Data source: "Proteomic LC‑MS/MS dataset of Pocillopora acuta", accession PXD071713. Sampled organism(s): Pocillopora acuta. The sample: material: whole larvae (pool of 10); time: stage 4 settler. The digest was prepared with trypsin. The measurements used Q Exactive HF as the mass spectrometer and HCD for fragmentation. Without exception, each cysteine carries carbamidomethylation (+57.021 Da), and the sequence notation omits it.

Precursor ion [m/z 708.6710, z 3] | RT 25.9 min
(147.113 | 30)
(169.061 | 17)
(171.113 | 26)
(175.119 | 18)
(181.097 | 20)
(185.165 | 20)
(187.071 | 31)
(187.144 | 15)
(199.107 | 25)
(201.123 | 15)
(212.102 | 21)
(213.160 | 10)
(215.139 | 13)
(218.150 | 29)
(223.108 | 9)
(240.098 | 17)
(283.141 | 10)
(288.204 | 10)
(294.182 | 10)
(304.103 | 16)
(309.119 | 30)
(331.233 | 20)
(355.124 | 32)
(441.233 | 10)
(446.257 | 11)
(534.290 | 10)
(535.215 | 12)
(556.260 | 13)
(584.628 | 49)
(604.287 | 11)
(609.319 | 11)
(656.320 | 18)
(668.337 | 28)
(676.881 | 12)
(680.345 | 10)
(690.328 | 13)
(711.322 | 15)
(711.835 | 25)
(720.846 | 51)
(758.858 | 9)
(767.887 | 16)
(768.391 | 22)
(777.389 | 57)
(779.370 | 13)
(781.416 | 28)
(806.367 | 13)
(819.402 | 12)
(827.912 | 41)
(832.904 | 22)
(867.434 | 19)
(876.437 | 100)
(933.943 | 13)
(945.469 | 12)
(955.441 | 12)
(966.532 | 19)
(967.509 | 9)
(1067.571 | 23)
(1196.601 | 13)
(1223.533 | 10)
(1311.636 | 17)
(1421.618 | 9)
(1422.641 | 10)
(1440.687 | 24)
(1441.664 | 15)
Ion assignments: y1 at 147.113, y2 at 218.150, y3 at 331.233, y4 at 446.257, y5 at 609.319, y7 at 781.416, y9 at 966.532, y10 at 1067.571, y10++ at 534.290, y11 at 1196.601, y12 at 1311.636, y12++ at 656.320, y13 at 1440.687, y13++ at 720.846, y14++ at 777.389, y15++ at 827.912, y16++ at 876.437, y17++ at 933.943, b2 at 187.071, y2-NH3 at 201.123, y13-H2O++ at 711.835, y15-NH3++ at 819.402, y16-H2O++ at 867.434, b2-H2O at 169.061, b3-H2O at 240.098, b4-H2O at 355.124, PT-CO internal at 171.113, PT-H2O internal at 181.097, TI-CO internal at 187.144, PT internal at 199.107, TI internal at 215.139, PTIE internal at 441.233, PTIED internal at 556.260
Rank 1: EGADPTIEDETGKTAYDIAK (prob. 0.99)
Chemical formula: C90H142N22O37
Calculated monoisotopic mass: 2122.9906 Da
Error: +0.3 ppm
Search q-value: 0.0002
From protein: Uncharacterized protein (pdam_00013787, A0A3M6UFL9)
Protein positions: 92-111
Order taken from the database: E1-G2, G12-K13, T14-A15